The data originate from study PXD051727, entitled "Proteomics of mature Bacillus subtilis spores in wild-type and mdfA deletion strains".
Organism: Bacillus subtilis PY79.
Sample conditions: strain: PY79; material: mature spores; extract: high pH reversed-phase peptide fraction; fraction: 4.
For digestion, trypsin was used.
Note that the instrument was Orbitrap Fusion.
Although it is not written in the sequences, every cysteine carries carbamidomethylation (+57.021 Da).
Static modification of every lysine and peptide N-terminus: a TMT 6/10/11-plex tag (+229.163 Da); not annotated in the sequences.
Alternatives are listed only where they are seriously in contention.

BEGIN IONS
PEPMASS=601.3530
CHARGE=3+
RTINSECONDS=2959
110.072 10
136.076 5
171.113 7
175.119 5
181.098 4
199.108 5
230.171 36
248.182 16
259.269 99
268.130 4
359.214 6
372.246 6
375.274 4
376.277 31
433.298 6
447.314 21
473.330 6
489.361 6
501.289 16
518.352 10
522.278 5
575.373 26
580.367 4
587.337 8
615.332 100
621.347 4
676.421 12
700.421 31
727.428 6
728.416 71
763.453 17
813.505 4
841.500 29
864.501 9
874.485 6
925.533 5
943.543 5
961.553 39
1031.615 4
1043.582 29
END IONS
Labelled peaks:
171.11,internal PT-CO
181.10,internal PT-H2O
199.11,internal PT
230.17,intact tag
372.25,b2
376.28,y1
447.31,y2
501.29,b3
518.35,y3
575.37,y4
587.34,a4
615.33,b4
676.42,y5
700.42,a5
728.42,b5
763.45,y6
813.51,a6
841.50,b6
864.50,y7
943.54,y8-H2O
961.55,y8
Proposed peptide: AAENIIPTSTGAAK (99%)
Calculated mass: 1801.0351 Da
Precursor error: +1.1 ppm
Backbone bonds with an ion: 12 of 13
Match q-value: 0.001
Protein match: Glyceraldehyde-3-phosphate dehydrogenase 1 (gapA, P09124)
Observed mass: 1801.037 Da
Termini: one end was not made by the enzyme
Order not fixed by the main ion series: A1-A2